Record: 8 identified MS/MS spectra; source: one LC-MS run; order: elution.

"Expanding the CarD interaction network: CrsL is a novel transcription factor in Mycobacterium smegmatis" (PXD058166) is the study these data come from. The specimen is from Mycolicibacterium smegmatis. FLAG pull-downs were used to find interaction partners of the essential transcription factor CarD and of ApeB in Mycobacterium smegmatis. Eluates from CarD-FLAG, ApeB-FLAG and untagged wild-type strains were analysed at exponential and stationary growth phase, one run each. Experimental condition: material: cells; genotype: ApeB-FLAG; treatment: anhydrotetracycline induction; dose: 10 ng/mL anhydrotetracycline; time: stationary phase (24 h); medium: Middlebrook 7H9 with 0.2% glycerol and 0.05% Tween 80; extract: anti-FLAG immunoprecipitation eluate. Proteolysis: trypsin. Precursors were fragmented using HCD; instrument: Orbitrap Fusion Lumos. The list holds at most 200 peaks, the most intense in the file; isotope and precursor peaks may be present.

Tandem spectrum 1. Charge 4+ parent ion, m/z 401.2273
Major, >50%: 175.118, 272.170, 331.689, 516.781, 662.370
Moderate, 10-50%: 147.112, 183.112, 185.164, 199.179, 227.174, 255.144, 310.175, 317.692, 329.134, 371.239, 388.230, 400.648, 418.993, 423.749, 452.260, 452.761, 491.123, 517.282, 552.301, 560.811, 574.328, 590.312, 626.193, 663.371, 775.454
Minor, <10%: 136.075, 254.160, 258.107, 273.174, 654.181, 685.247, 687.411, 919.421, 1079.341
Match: ATRVPHIAGEAQVPR 99%
Mass error: +0.2 ppm; Cleavages seen: 9 of 14; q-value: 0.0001; Source protein: Sulfate ABC transporter, ATP-binding protein (cysA, A0R0W4); Protein positions: 333-347; Protein's organism: Mycolicibacterium smegmatis; Residues the ladder does not order: A1-H6
Interpreted peaks: 272.170 y2, 516.781 b10++, 331.689 b6++, 662.370 b6, 175.118 y1, 371.239 y3, 517.282 b10++ M+1, 423.749 b8++, 388.230 b7++, 552.301 b11++, 452.260 b9++, 452.761 b9++ M+1, 255.144 y2-NH3, 663.371 b6 M+1, 775.454 b7, 258.107 int. AGE, 273.174 y2 M+1, 254.160 y2-H2O

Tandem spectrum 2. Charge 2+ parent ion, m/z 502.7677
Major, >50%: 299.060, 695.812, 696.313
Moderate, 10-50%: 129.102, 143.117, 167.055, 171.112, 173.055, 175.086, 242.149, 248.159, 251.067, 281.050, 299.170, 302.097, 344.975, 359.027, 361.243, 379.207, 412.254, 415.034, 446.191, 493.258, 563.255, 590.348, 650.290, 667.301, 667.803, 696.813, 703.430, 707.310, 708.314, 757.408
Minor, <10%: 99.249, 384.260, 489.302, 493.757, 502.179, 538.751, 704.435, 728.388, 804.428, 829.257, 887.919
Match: DGELTQITK 99%
Mass error: +2.2 ppm; Cleavages seen: 6 of 8; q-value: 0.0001; Source protein: Serine/threonine protein phosphatase PstP (MSMEG_0033, A0QNG5); Protein positions: 123-131; Protein's organism: Mycolicibacterium smegmatis; Residues the ladder does not order: D1-G2, T8-K9
Interpreted peaks: 703.430 y6, 590.348 y5, 129.102 y1-H2O, 173.055 b2, 302.097 b3, 248.159 y2, 361.243 y3, 704.435 y6 M+1, 489.302 y4

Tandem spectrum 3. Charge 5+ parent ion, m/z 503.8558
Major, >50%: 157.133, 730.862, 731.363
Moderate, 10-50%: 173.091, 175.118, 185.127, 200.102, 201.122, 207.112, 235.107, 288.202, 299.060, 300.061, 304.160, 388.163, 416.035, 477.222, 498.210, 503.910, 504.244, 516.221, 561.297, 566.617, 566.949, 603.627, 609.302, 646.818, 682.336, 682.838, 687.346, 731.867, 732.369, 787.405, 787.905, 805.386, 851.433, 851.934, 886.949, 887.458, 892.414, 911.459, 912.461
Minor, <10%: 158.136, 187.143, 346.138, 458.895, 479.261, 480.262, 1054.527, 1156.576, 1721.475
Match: QAGMQVGAAGALSGVAEYEKHRER 90%
Mass error: +1.1 ppm; Cleavages seen: 11 of 23; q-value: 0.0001; Source protein: FtsK domain-containing protein (MSMEI_0062, I7G2E5); Protein positions: 560-583; Protein's organism: Mycolicibacterium smegmatis; Residues the ladder does not order: Q1-A2, G3-M4, V6-A8, G10-A11, G14-V15, A16-R22
Interpreted peaks: 730.862 y12++, 731.363 y12++ M+1, 157.133 int. AL-CO, 787.405 y13++, 687.346 y11++, 851.433 y15++, 731.867 y12++ M+2, 609.302 y9++, 851.934 y15++ M+1, 787.905 y13++ M+1, 732.369 y12++ M+3, 516.221 b5, 388.163 b4, 200.102 b2, 175.118 y1, 887.458 y16++ M+1, 185.127 int. AL, 886.949 y16++, 201.122 int. LS, 304.160 y2, 498.210 b5-H2O, 158.136 int. AL-CO M+1

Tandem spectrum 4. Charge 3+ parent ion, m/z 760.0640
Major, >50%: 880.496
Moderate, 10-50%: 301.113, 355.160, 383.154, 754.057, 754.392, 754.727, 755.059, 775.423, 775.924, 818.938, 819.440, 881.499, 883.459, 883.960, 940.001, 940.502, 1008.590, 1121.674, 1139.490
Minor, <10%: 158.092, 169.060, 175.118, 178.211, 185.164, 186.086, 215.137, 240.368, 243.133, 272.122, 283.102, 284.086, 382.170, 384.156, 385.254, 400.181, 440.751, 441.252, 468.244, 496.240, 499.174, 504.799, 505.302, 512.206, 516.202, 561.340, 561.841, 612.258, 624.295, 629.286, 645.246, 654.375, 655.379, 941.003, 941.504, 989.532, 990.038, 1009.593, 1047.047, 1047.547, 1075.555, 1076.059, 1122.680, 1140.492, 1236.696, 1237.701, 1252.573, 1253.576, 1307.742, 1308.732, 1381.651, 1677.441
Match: QGDVIESGANADIKPGNNLPLR 99%
Mass error: -0.5 ppm; Cleavages seen: 14 of 21; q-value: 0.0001; Source protein: Large ribosomal subunit protein uL2 (rplB, A0QSD4); Protein positions: 113-134; Protein's organism: Mycolicibacterium smegmatis; Residues the ladder does not order: G8-N10, P15-L19, P20-L21
Interpreted peaks: 880.496 y8, 883.459 y17++, 754.392 prec-H2O+++ M+1, 881.499 y8 M+1, 883.960 y17++ M+1, 818.938 y16++, 940.001 y18++, 754.057 prec-H2O+++, 940.502 y18++ M+1, 383.154 b4-NH3, 819.440 y16++ M+1, 1008.590 y9, 301.113 b3, 1121.674 y10, 775.423 y15++, 754.727 prec-H2O+++ M+2, 1139.490 b12-H2O, 755.059 prec-H2O+++ M+3, 775.924 y15++ M+1, 941.003 y18++ M+2, 1009.593 y9 M+1, 440.751 y8++, 400.181 b4, 561.340 y10++, 1252.573 b13-H2O, 1140.492 b12-H2O M+1, 1122.680 y10 M+1, 504.799 y9++, 186.086 b2, 496.240 b5-NH3, 1236.696 y11, 284.086 b3-NH3, 382.170 b4-H2O, 385.254 y3, 989.532 y19++, 990.038 y19++ M+1, 283.102 b3-H2O, 654.375 y12++, 505.302 y9++ M+1, 384.156 b4-NH3 M+1, 1253.576 b13-H2O M+1, 441.252 y8++ M+1, 1047.547 y20++ M+1, 624.295 b6-H2O, 1075.555 y21++, 1237.701 y11 M+1, 1076.059 y21++ M+1, 561.841 y10++ M+1, 1047.047 y20++, 175.118 y1, 243.133 int. IE, 941.504 y18++ M+3, 1307.742 y12, 169.060 b2-NH3, 215.137 int. IE-CO, 1381.651 b14-NH3, 272.122 int. GDV, 158.092 a2

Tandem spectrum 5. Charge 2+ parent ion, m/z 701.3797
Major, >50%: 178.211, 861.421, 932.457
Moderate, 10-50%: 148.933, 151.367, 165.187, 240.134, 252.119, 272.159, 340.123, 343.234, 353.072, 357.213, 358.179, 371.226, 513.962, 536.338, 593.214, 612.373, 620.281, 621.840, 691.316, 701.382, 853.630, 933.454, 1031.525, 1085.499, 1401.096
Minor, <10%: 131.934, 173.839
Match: VSAIVAGIAEGC(cam)VR 90%
Mass error: +0.2 ppm; Cleavages seen: 5 of 13; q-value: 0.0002; Source protein: Phosphoribosylformylglycinamidine cyclo-ligase (purM, A0R4D8); Protein positions: 125-138; Protein's organism: Mycolicibacterium smegmatis; Residues the ladder does not order: V1-I4, G7-I8, E10-R14
Interpreted peaks: 932.457 y9, 861.421 y8, 691.316 y6, 1031.525 y10, 343.234 a4, 933.454 y9 M+1, 240.134 b3-H2O, 620.281 y5, 371.226 b4, 272.159 int. SAI

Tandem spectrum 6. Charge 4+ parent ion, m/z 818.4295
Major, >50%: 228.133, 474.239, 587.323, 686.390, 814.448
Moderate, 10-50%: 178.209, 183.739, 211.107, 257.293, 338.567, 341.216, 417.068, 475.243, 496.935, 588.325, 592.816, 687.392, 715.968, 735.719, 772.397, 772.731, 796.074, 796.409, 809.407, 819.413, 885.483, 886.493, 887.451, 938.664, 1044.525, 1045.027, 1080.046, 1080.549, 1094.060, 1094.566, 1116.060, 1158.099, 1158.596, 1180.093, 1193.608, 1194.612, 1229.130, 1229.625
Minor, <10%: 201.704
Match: VQIQQAIEDAQRQHQALTQQAAQVIGNQR 90%
Mass error: -2.7 ppm; Cleavages seen: 10 of 28; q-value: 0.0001; Source protein: 35 kDa protein (MSMEG_2695, A0QVU2); Protein positions: 28-56; Protein's organism: Mycolicibacterium smegmatis; Residues the ladder does not order: V1-Q2, Q4-Q15, A16-Q19, G26-R29
Interpreted peaks: 587.323 y5, 474.239 y4, 228.133 b2, 686.390 y6, 814.448 y7, 1229.625 b22++ M+1, 885.483 y8, 796.409 b21+++ M+1, 588.325 y5 M+1, 1158.596 b20++ M+1, 1094.060 b19++, 1229.130 b22++, 796.074 b21+++, 211.107 b2-NH3, 1094.566 b19++ M+1, 886.493 y8 M+1, 1193.608 b21++, 1158.099 b20++, 887.451 b15++, 687.392 y6 M+1, 475.243 y4 M+1, 772.397 b20+++, 341.216 b3

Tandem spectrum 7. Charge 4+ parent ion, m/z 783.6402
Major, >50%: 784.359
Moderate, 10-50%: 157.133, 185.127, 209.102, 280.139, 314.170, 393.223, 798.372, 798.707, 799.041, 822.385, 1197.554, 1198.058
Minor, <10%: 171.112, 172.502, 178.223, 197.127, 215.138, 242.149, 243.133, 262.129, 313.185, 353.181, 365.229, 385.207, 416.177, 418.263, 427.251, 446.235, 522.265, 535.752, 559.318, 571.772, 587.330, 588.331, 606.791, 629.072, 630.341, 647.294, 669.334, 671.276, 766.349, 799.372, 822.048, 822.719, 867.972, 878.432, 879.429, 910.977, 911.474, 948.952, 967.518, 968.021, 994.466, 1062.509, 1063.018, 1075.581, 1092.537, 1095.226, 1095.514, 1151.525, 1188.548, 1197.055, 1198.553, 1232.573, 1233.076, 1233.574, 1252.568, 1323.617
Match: AIELAGLAPGDIDHINAHATGTDFGDLAEAR 90%
Mass error: -0.1 ppm; Cleavages seen: 13 of 30; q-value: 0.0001; Source protein: 3-oxoacyl-[acyl-carrier-protein] synthase 2 (MSMEG_1204, A0QRQ7); Protein positions: 293-323; Protein's organism: Mycolicibacterium smegmatis; Residues the ladder does not order: A1-I2, A5-L7, P9-D11, I12-N16, A17-H18, G21-D23, F24-D26, A28-R31
Interpreted peaks: 209.102 int. AH, 798.707 y23+++ M+1, 1198.058 y23++ M+2, 798.372 y23+++, 1197.554 y23++ M+1, 822.385 y24+++ M+1, 185.127 b2, 314.170 b3, 157.133 a2, 799.041 y23+++ M+2, 280.139 int. AHA, 1197.055 y23++, 822.719 y24+++ M+2, 822.048 y24+++, 766.349 y15++, 242.149 int. LAG, 1151.525 y11, 799.372 y23+++ M+3, 878.432 y8, 1188.548 y23-NH3++, 385.207 int. LAEA, 559.318 y5, 1062.509 y20++, 313.185 int. AGLA, 1232.573 y24++, 1198.553 y23++ M+3, 879.429 y8 M+1, 1233.076 y24++ M+1, 171.112 int. GL, 1252.568 y12, 243.133 int. IE, 1233.574 y24++ M+2, 215.138 int. IE-CO, 427.251 b4, 1063.018 y20++ M+1, 1323.617 y13, 446.235 y4

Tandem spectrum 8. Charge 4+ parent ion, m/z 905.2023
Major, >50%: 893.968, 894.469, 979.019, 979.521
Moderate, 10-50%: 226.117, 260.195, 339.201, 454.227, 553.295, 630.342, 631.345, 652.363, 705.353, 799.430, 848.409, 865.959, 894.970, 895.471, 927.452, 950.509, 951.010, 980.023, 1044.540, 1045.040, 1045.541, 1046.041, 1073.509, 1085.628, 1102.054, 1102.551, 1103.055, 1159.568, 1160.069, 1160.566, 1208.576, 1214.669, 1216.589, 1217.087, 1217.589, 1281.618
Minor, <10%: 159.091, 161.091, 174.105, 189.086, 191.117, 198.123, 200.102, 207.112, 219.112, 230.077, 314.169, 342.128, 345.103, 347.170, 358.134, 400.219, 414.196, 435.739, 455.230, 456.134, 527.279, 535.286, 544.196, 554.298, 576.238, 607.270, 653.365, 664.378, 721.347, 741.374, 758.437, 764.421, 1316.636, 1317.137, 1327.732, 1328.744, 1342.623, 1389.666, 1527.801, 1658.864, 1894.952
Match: STPQIDVVFAQNDDMGLGAMEAIEAAGKKPGTDIK 99%
Mass error: +1.3 ppm; Cleavages seen: 20 of 34; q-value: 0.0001; Residues the ladder does not order: S1-T2, P3-Q4, D6-V7, F9-Q11, G18-A19, E21-A22, A25-K28, P30-D33, I34-K35
Interpreted peaks: 893.968 y18++, 894.469 y18++ M+1, 979.019 y20++, 979.521 y20++ M+1, 894.970 y18++ M+2, 630.342 y6, 454.227 int. PQID, 980.023 y20++ M+2, 226.117 int. PQ, 1217.087 y24++ M+1, 652.363 int. PQIDVV, 1216.589 y24++, 339.201 int. PQI, 1102.551 y22++ M+1, 1044.540 y21++, 1045.040 y21++ M+1, 1160.069 y23++ M+1, 1217.589 y24++ M+2, 553.295 int. PQIDV, 1102.054 y22++, 1160.566 y23++ M+2, 950.509 y19++, 1045.541 y21++ M+2, 1103.055 y22++ M+2, 951.010 y19++ M+1, 631.345 y6 M+1, 260.195 y2, 1214.669 y12, 895.471 y18++ M+3, 1159.568 y23++, 1085.628 y11, 1046.041 y21++ M+3, 758.437 y7, 741.374 b7, 664.378 y13++, 653.365 int. PQIDVV M+1, 200.102 int. AQ, 189.086 b2, 764.421 y15++, 554.298 int. PQIDV M+1, 527.279 b5, 455.230 int. PQID M+1, 1389.666 y27++, 414.196 b4, 347.170 int. FAQ, 230.077 int. ND, 314.169 int. DVV, 358.134 int. QND, 161.091 a2, 191.117 int. FA-CO, 219.112 int. FA, 1658.864 y16, 345.103 int. NDD, 198.123 int. PQ-CO